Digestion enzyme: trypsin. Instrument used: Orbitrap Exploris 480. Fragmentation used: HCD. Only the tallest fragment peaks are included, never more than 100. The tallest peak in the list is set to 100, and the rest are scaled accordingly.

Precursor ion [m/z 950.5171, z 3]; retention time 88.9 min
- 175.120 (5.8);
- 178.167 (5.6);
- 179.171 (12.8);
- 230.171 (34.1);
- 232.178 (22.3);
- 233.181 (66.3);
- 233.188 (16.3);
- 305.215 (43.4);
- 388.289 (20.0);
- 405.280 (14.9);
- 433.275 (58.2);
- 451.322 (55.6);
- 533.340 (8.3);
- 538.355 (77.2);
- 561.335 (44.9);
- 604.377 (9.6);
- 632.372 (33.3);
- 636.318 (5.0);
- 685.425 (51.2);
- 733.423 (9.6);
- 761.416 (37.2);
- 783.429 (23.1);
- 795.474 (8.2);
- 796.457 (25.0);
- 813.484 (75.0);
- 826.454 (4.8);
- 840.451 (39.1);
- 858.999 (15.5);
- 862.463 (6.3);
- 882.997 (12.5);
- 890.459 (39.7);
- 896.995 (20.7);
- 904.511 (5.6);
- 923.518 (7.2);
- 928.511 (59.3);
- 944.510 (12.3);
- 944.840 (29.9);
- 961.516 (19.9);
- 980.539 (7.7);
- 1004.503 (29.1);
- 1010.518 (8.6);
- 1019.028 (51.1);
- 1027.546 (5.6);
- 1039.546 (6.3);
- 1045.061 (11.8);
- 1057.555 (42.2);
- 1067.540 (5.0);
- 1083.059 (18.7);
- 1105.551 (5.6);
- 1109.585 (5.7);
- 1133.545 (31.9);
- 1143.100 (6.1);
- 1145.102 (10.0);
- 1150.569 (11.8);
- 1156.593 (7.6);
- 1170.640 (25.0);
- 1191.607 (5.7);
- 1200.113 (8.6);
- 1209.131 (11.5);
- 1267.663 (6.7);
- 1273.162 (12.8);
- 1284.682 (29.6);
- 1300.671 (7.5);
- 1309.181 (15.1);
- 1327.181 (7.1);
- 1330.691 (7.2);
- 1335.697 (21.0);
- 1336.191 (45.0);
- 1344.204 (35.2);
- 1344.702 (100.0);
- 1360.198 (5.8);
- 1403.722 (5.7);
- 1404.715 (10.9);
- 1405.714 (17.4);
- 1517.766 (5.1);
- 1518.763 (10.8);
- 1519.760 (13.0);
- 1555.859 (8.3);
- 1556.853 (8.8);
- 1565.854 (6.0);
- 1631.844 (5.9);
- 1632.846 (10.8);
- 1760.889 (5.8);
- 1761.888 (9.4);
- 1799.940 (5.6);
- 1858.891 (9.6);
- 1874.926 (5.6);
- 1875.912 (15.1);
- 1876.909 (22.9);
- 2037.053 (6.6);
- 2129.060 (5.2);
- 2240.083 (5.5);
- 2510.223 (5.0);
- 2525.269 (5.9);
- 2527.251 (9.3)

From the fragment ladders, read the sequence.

The precursor at m/z 950.5171 with charge 3+ has a neutral mass of 2848.529 Da.

y ions read from the C-terminal end; the starting point is water plus a proton (19.018):
y1 451.322: +432.304 = K(+304.21)
y2 538.355: +87.033 = S
y3 685.425: +147.070 = F
y4 813.484: +128.059 = Q
y5 928.511: +115.027 = D
y6 1057.555: +129.044 = E
y7 1170.640: +113.085 = L/I
y8 1284.682: +114.042 = N
The gap from the last y ion to the whole peptide (MH+) is 1564.85, which corresponds to a stretch that the mass alone does not identify

Series: b; read from: N-terminus; start: a proton (1.007):
b1 433.275: +432.268 = Q with the terminal +304.21
b2 561.335: +128.060 = Q
b3 632.372: +71.037 = A
b4 761.416: +129.044 = E
b5 890.459: +129.043 = E
b6 1004.503: +114.044 = N
b7 1133.545: +129.042 = E
b8 1565.854: +432.309 = K(+304.21)
b ion 2037.053: +471.199 = a stretch that the mass alone does not identify

Assigned peptide [+304.2071]-QQAEENEK[+304.2071]NLEDQFSK[+304.2071], theoretical mass 2848.502 Da. The masses do not tell L from I, so that choice is not read from the ladders.

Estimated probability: 0.99
Fragment matches:
y1: 451.322
y2: 538.355
y3: 685.425
y4: 813.484
y5: 928.511
y6: 1057.555
y7: 1170.640
y8: 1284.682
y9^2: 858.999
y10^2: 923.518
y11^2: 980.539
y12^2: 1045.061
y13^2: 1109.585
y14^2: 1145.102
y15^2: 1209.131
b1: 433.275
b2: 561.335
b3: 632.372
b4: 761.416
b5: 890.459
b6: 1004.503
b7: 1133.545
b8: 1565.854
b8^2: 783.429
b9^2: 840.451
b10^2: 896.995
b11^2: 961.516
b12: 2037.053
b12^2: 1019.028
b13^2: 1083.059
b14^2: 1156.593
b15^2: 1200.113
y4-18: 795.474
y4-17: 796.457
y6-18: 1039.546
y8-17: 1267.663
b12-17^2: 1010.518
b15-17^2: 1191.607
a1: 405.280
a2: 533.340
a3: 604.377
a4: 733.423
a5: 862.463
a7: 1105.551
p-18^3: 944.510
p-17^3: 944.840
cleaved tag: 305.215